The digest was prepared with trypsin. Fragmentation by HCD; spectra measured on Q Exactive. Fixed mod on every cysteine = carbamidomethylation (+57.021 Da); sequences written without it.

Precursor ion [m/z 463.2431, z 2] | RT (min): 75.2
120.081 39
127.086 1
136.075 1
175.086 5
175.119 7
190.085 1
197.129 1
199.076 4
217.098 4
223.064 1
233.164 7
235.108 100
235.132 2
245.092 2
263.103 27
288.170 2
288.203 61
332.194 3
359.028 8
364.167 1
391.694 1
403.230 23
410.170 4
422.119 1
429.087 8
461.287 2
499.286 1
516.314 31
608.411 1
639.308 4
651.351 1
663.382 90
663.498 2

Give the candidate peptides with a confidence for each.
DFFIDLR
Match confidence: 0.98

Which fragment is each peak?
{"imm F": 120.08, "y1": 175.12, "a2": 235.11, "b2-H2O": 245.09, "b2": 263.10, "y2": 288.20, "y5++": 332.19, "y3": 403.23, "b3": 410.17, "y4-NH3": 499.29, "y4": 516.31, "y5": 663.38}

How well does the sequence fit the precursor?
Taking 463.2425 as the calculated m/z, the error equals +1.2 ppm.

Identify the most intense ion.
m/z 235.108 is identified as a2, representing the first 2 residues (DF), charge 1+, minus CO.

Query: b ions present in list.
b2 and b3.

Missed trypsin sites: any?
None.